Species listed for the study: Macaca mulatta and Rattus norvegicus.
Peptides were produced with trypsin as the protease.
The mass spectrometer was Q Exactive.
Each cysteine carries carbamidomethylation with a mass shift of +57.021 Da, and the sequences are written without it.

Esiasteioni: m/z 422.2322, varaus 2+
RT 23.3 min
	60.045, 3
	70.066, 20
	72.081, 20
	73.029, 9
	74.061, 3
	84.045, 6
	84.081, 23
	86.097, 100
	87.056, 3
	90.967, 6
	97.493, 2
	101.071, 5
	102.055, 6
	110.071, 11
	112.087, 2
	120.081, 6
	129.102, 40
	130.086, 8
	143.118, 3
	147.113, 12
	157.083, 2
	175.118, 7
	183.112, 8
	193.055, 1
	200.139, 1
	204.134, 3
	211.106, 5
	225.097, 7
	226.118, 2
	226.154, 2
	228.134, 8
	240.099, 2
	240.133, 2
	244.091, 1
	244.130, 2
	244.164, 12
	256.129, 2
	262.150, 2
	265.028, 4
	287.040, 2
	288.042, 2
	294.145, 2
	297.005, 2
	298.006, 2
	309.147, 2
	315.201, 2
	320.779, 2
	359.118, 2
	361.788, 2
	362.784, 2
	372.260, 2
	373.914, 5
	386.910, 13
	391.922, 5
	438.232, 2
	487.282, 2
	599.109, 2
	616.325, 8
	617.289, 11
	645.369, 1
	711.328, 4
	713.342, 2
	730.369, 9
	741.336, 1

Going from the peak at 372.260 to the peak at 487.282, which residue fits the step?
Gap: 115.022 | Match: aspartate (D) | Residue mass: 115.027

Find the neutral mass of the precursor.
Neutral mass = 2 × (m/z − 1.00728) = 842.450 Da.

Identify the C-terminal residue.
The residue is lysine (K).

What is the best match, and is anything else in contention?
LNEDKPK, 99%

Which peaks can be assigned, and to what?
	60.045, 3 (?)
	70.066, 20 (imm P)
	72.081, 20 (?)
	73.029, 9 (?)
	74.061, 3 (?)
	84.045, 6 (imm E-18)
	84.081, 23 (imm K-17)
	86.097, 100 (imm L/I)
	87.056, 3 (imm N)
	90.967, 6 (?)
	97.493, 2 (?)
	101.071, 5 (?)
	102.055, 6 (imm E)
	110.071, 11 (?)
	112.087, 2 (?)
	120.081, 6 (?)
	129.102, 40 (y_1-18)
	130.086, 8 (y_1-17)
	143.118, 3 (?)
	147.113, 12 (y_1)
	157.083, 2 (?)
	175.118, 7 (?)
	183.112, 8 (?)
	193.055, 1 (?)
	200.139, 1 (a_2)
	204.134, 3 (?)
	211.106, 5 (b_2-17)
	225.097, 7 (?)
	226.118, 2 (?)
	226.154, 2 (y_2-18)
	228.134, 8 (b_2)
	240.099, 2 (?)
	240.133, 2 (?)
	244.091, 1 (internal-NE)
	244.130, 2 (internal-DK)
	244.164, 12 (y_2)
	256.129, 2 (?)
	262.150, 2 (?)
	265.028, 4 (?)
	287.040, 2 (?)
	288.042, 2 (?)
	294.145, 2 (?)
	297.005, 2 (?)
	298.006, 2 (?)
	309.147, 2 (?)
	315.201, 2 (?)
	320.779, 2 (?)
	359.118, 2 (internal-NED)
	361.788, 2 (?)
	362.784, 2 (?)
	372.260, 2 (y_3)
	373.914, 5 (?)
	386.910, 13 (?)
	391.922, 5 (?)
	438.232, 2 (?)
	487.282, 2 (y_4)
	599.109, 2 (?)
	616.325, 8 (y_5)
	617.289, 11 (?)
	645.369, 1 (?)
	711.328, 4 (?)
	713.342, 2 (y_6-17)
	730.369, 9 (y_6)
	741.336, 1 (?)

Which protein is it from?
peptidylprolyl isomerase (FKBP3, F7G0S7, Macaca mulatta), residues 100 to 106; the same sequence is also encoded elsewhere (other genes: 1).